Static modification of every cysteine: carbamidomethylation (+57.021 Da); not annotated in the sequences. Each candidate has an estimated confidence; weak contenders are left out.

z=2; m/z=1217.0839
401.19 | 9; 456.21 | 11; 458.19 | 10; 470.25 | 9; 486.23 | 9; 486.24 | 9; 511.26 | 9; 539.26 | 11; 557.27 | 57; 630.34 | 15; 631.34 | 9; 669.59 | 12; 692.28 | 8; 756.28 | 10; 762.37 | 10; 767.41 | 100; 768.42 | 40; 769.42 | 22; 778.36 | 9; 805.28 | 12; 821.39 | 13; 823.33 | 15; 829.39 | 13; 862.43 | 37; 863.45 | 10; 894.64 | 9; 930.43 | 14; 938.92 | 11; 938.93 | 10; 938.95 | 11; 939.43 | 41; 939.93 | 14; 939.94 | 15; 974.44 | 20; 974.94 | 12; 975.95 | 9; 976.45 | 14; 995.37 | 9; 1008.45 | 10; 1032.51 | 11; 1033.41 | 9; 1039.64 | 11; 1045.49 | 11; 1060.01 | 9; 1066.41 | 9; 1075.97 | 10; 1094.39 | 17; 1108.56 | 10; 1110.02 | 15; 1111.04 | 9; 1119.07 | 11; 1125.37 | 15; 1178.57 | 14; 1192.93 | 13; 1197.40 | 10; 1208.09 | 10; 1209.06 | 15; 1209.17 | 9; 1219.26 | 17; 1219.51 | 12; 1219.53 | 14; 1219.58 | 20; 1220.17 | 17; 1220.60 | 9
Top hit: VDTGIAPLPGADDEGYTMGLDGLR
Confidence: probable
Mods: none; Calculated monoisotopic mass: 2432.1530 Da; Mass error: +0.1 ppm; Share of listed intensity explained: 40%; Bonds covered: 6 of 23; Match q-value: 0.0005; Protein match: Fructose-bisphosphate aldolase (alp, Q42728); Stretches of unproven order: V1-D2, T3-I5, P7-L8, P9-Y16, T17-M18, G19-R24
Fragment matches:
401.19 | 9 [?]; 456.21 | 11 [?]; 458.19 | 10 [a5]; 470.25 | 9 [?]; 486.23 | 9 [?]; 486.24 | 9 [b5]; 511.26 | 9 [?]; 539.26 | 11 [b6-18]; 557.27 | 57 [b6]; 630.34 | 15 [y6]; 631.34 | 9 [?]; 669.59 | 12 [?]; 692.28 | 8 [?]; 756.28 | 10 [?]; 762.37 | 10 [?]; 767.41 | 100 [b8]; 768.42 | 40 [b8 iso1]; 769.42 | 22 [?]; 778.36 | 9 [?]; 805.28 | 12 [?]; 821.39 | 13 [?]; 823.33 | 15 [?]; 829.39 | 13 [?]; 862.43 | 37 [y8]; 863.45 | 10 [y8 iso1]; 894.64 | 9 [?]; 930.43 | 14 [?]; 938.92 | 11 [?]; 938.93 | 10 [?]; 938.95 | 11 [?]; 939.43 | 41 [y18^2]; 939.93 | 14 [?]; 939.94 | 15 [?]; 974.44 | 20 [b11-18 or y19^2]; 974.94 | 12 [?]; 975.95 | 9 [?]; 976.45 | 14 [?]; 995.37 | 9 [?]; 1008.45 | 10 [y9-17]; 1032.51 | 11 [?]; 1033.41 | 9 [?]; 1039.64 | 11 [?]; 1045.49 | 11 [?]; 1060.01 | 9 [?]; 1066.41 | 9 [?]; 1075.97 | 10 [?]; 1094.39 | 17 [?]; 1108.56 | 10 [?]; 1110.02 | 15 [y22^2]; 1111.04 | 9 [?]; 1119.07 | 11 [?]; 1125.37 | 15 [?]; 1178.57 | 14 [?]; 1192.93 | 13 [?]; 1197.40 | 10 [?]; 1208.09 | 10 [precursor-18^2]; 1209.06 | 15 [?]; 1209.17 | 9 [?]; 1219.26 | 17 [?]; 1219.51 | 12 [?]; 1219.53 | 14 [?]; 1219.58 | 20 [?]; 1220.17 | 17 [?]; 1220.60 | 9 [?]

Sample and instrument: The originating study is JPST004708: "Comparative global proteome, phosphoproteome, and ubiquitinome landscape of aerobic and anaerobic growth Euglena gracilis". The sample originates from Euglena gracilis. Peptides were generated by digestion with trypsin. Expect fragment mass errors of up to 0.5 m/z.